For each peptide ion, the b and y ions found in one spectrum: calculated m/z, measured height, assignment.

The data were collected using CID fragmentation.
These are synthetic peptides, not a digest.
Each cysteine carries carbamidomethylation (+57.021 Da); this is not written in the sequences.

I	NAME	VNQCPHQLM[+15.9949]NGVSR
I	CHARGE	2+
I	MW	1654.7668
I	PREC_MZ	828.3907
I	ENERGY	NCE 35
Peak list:
342.177: 8 <b3>
418.241: 8 <y4>
502.208: 15 <b4>
529.264: 15 <y9^2>
532.284: 12 <y5>
577.790: 19 <y10^2>
619.774: 4 <b10^2>
648.285: 15 <b11^2>
657.806: 12 <y11^2>
679.319: 23 <y6>
721.835: 19 <y12^2>
736.320: 19 <b6>
778.856: 27 <y13^2>
792.403: 38 <y7>
864.378: 23 <b7>
920.462: 27 <y8>
977.462: 19 <b8>
1057.521: 8 <y9>
1124.498: 8 <b9>
1154.573: 100 <y10>
1238.541: 12 <b10>
1314.604: 15 <y11>
1394.630: 12 <b12>
1481.662: 4 <b13>
//

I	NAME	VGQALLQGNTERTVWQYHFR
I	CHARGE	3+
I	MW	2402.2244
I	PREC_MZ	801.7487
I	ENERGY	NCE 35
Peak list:
285.156: 7 <b3>
311.658: 2 <y4^2>
322.187: 3 <y2>
356.193: 6 <b4>
459.246: 4 <y3>
468.727: 4 <y6^2>
469.277: 15 <b5>
582.361: 9 <b6>
622.310: 9 <y4>
634.341: 4 <b12^2>
646.836: 5 <y9^2>
684.865: 10 <b13^2>
710.420: 10 <b7>
711.357: 10 <y10^2>
734.399: 9 <b14^2>
750.368: 14 <y5>
761.881: 7 <y11^2>
767.441: 2 <b8>
818.903: 11 <y12^2>
827.439: 3 <b15^2>
847.413: 61 <y13^2>
881.484: 2 <b9>
911.443: 71 <y14^2>
936.448: 36 <y6>
967.985: 100 <y15^2>
973.000: 2 <b17^2>
982.532: 1 <b10>
1024.527: 58 <y16^2>
1035.516: 3 <y7>
1041.529: 9 <b18^2>
1060.045: 47 <y17^2>
1115.064: 1 <b19^2>
1124.074: 6 <y18^2>
1136.564: 2 <y8>
1152.585: 6 <y19^2>
1467.791: 2 <b14>
//

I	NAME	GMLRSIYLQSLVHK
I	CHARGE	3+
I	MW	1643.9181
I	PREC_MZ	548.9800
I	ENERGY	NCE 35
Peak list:
189.069: 2 <b2>
229.631: 2 <b4^2>
248.666: 2 <y4^2>
284.172: 15 <y2>
292.182: 4 <y5^2>
329.689: 5 <b6^2>
356.211: 7 <y6^2>
383.240: 16 <y3>
411.221: 13 <b7^2>
412.753: 22 <y7^2>
458.254: 16 <b4>
467.763: 25 <b8^2>
494.285: 11 <y8^2>
496.324: 24 <y4>
531.792: 24 <b9^2>
575.308: 11 <b10^2>
583.356: 100 <y5>
594.343: 5 <y10^2>
631.850: 7 <b11^2>
658.370: 65 <b6>
672.393: 15 <y11^2>
681.384: 5 <b12^2>
711.415: 65 <y6>
728.935: 20 <y12^2>
749.914: 56 <b13^2>
794.456: 9 <y13^2>
821.434: 67 <b7>
824.499: 24 <y7>
934.518: 25 <b8>
987.562: 5 <y8>
1062.576: 4 <b9>
1361.761: 2 <b12>
//

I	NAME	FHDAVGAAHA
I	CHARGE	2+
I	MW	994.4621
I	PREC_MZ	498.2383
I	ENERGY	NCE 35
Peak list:
213.608: 2 <y5^2>
227.114: 8 <y2>
263.143: 1 <y6^2>
285.135: 70 <b2>
285.637: 9 <b5^2>
298.151: 3 <y3>
349.666: 2 <b7^2>
356.175: 2 <y8^2>
369.188: 4 <y4>
385.185: 2 <b8^2>
400.162: 15 <b3>
424.704: 47 <y9^2>
426.210: 28 <y5>
453.714: 38 <b9^2>
471.199: 17 <b4>
525.278: 13 <y6>
570.267: 18 <b5>
596.315: 20 <y7>
627.289: 3 <b6>
698.326: 13 <b7>
711.342: 100 <y8>
769.363: 17 <b8>
848.401: 4 <y9>
//

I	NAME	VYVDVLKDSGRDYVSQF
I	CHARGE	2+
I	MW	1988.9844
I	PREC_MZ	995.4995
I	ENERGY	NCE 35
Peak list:
362.207: 6 <b3>
381.177: 10 <y3>
477.234: 28 <b4>
480.245: 2 <y4>
529.749: 2 <y9^2>
538.785: 2 <b10^2>
576.303: 34 <b5>
587.262: 2 <y10^2>
616.835: 12 <b11^2>
643.309: 10 <y5>
674.349: 15 <b12^2>
689.387: 21 <b6>
755.880: 13 <b13^2>
757.386: 28 <y13^2>
805.415: 48 <b14^2>
814.899: 18 <y14^2>
817.482: 10 <b7>
848.931: 17 <b15^2>
864.434: 36 <y15^2>
912.960: 79 <b16^2>
914.437: 34 <y7>
932.509: 57 <b8>
945.965: 13 <y16^2>
971.458: 19 <y8>
1019.541: 14 <b9>
1058.490: 76 <y9>
1076.562: 3 <b10>
1173.517: 100 <y10>
1232.663: 19 <b11>
1301.612: 63 <y11>
1347.690: 53 <b12>
1414.696: 44 <y12>
1510.754: 12 <b13>
1513.765: 5 <y13>
1609.822: 27 <b14>
1628.792: 4 <y14>
1696.854: 1 <b15>
1727.860: 3 <y15>
//

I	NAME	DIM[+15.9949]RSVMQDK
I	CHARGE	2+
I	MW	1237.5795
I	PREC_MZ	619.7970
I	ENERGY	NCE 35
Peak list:
262.140: 29 <y2>
432.224: 14 <y7^2>
521.239: 29 <y4>
546.744: 14 <b9^2>
562.284: 100 <y9^2>
707.339: 14 <y6>
718.355: 29 <b6>
849.396: 43 <b7>
977.454: 57 <b8>
1092.481: 57 <b9>
//

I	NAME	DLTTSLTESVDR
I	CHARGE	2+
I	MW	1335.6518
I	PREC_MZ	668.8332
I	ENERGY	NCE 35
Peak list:
229.118: 6 <b2>
290.146: 10 <y2>
330.166: 12 <b3>
389.214: 12 <y3>
431.214: 5 <b4>
453.730: 1 <y8^2>
476.246: 47 <y4>
504.254: 3 <y9^2>
518.246: 10 <b5>
554.778: 54 <y10^2>
605.289: 40 <y5>
611.320: 2 <y11^2>
631.330: 29 <b6>
706.337: 100 <y6>
732.377: 15 <b7>
819.421: 43 <y7>
861.420: 16 <b8>
906.453: 45 <y8>
948.452: 8 <b9>
1007.500: 45 <y9>
1047.520: 4 <b10>
1108.548: 29 <y10>
1162.547: 5 <b11>
//

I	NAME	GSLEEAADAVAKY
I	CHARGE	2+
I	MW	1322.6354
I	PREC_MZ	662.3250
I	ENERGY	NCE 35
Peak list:
258.145: 2 <b3>
310.176: 26 <y2>
369.195: 3 <y7^2>
381.213: 31 <y3>
387.187: 9 <b4>
480.282: 13 <y4>
516.230: 13 <b5>
533.756: 3 <y10^2>
551.319: 10 <y5>
571.788: 62 <b12^2>
587.267: 27 <b6>
590.298: 11 <y11^2>
633.814: 7 <y12^2>
737.383: 17 <y7>
773.331: 13 <b8>
808.420: 18 <y8>
844.368: 20 <b9>
937.463: 15 <y9>
943.437: 66 <b10>
1014.474: 100 <b11>
1066.505: 8 <y10>
1142.569: 64 <b12>
1179.589: 1 <y11>
//

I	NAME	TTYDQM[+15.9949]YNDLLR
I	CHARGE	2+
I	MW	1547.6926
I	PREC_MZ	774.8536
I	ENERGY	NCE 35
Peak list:
288.203: 8 <y2>
366.166: 1 <b3>
401.287: 10 <y3>
481.193: 7 <b4>
516.314: 14 <y4>
534.761: 8 <y8^2>
592.274: 6 <y9^2>
609.251: 4 <b5>
630.357: 24 <y5>
673.806: 100 <y10^2>
724.330: 7 <y11^2>
756.287: 18 <b6>
793.420: 37 <y6>
919.350: 4 <b7>
940.456: 31 <y7>
1033.393: 4 <b8>
1068.514: 21 <y8>
1148.420: 6 <b9>
1183.541: 31 <y9>
1261.504: 3 <b10>
1346.604: 13 <y10>
1374.588: 6 <b11>
//

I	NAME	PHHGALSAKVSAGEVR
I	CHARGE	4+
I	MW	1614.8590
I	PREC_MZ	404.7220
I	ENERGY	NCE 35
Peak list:
175.119: 3 <y1>
186.593: 7 <b3^2>
215.103: 7 <b4^2>
230.629: 2 <y4^2>
235.119: 11 <b2>
250.622: 27 <b5^2>
257.801: 2 <b8^3>
266.148: 2 <y5^2>
274.187: 37 <y2>
300.500: 1 <b9^3>
307.164: 34 <b6^2>
309.664: 4 <y6^2>
333.523: 14 <b10^3>
335.189: 4 <y10^3>
350.680: 9 <b7^2>
359.198: 7 <y7^2>
362.533: 4 <b11^3>
372.178: 8 <b3>
372.884: 14 <y11^3>
386.198: 22 <b8^2>
423.246: 8 <y8^2>
429.199: 2 <b4>
448.234: 18 <b14^3>
450.246: 16 <b9^2>
458.764: 16 <y9^2>
460.251: 29 <y4>
461.256: 19 <y14^3>
481.256: 1 <b15^3>
500.236: 23 <b5>
502.280: 100 <y10^2>
506.943: 31 <y15^3>
531.289: 17 <y5>
543.296: 4 <b11^2>
558.822: 53 <y11^2>
578.815: 5 <b12^2>
594.341: 4 <y12^2>
607.325: 8 <b13^2>
613.320: 6 <b6>
618.321: 28 <y6>
622.852: 7 <y13^2>
671.847: 3 <b14^2>
700.353: 1 <b7>
717.389: 9 <y7>
771.390: 5 <b8>
//

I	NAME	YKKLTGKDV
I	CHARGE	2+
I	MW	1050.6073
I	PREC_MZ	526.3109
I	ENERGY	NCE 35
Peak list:
292.166: 33 <b2>
410.258: 44 <b7^2>
420.261: 11 <b3>
444.779: 22 <y8^2>
467.771: 100 <b8^2>
519.277: 22 <y5>
632.361: 22 <y6>
634.392: 11 <b5>
760.456: 78 <y7>
819.509: 22 <b7>
//